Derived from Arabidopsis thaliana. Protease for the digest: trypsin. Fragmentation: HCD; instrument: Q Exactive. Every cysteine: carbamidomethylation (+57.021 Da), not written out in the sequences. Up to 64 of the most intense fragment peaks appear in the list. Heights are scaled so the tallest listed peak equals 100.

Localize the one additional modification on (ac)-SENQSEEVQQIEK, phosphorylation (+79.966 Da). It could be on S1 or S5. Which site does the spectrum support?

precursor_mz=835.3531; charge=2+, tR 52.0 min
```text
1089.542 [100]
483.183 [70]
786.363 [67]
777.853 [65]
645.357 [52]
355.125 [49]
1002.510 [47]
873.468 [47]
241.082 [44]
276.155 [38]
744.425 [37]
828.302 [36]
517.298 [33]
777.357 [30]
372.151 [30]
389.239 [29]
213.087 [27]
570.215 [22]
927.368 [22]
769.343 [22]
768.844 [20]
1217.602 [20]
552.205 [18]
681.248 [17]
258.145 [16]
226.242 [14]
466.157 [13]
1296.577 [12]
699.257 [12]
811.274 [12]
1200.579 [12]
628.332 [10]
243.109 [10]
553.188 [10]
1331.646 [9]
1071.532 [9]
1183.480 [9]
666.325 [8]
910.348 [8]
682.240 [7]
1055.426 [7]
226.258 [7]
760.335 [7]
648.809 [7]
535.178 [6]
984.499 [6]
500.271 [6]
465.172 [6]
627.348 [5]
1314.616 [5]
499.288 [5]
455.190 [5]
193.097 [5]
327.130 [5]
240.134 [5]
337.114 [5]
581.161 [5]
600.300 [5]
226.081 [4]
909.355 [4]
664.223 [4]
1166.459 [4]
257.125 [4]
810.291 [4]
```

Answer: S1 ((ac)-S(ph)ENQSEEVQQIEK). The ions y9 at 1089.542, y10 at 1217.602 and y11 at 1331.646 fit S1 and not S5.

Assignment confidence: almost certain
Interpreted peaks:
ion	m/z
b2-H3PO4	241.082
int(NQ)	243.109
int(QQ)	257.125
y2-H2O	258.145
y2	276.155
b3-H3PO4	355.125
int(ENQ)	372.151
y3	389.239
b4-H3PO4	483.183
y4-H2O	499.288
y4-NH3	500.271
y4	517.298
b5-H3PO4	570.215
b4	581.161
y10-H2O²⁺	600.300
y5-H2O	627.348
y5-NH3	628.332
y5	645.357
y11²⁺	666.325
b6-H3PO4	699.257
y6	744.425
precursor-H3PO4²⁺	786.363
b7-H3PO4	828.302
y7	873.468
b8-H3PO4	927.368
y8-H2O	984.499
y8	1002.510
b9-H3PO4	1055.426
y9-H2O	1071.532
y9	1089.542
b10-H3PO4	1183.480
y10-NH3	1200.579
y10	1217.602
b11-H3PO4	1296.577
y11-NH3	1314.616
y11	1331.646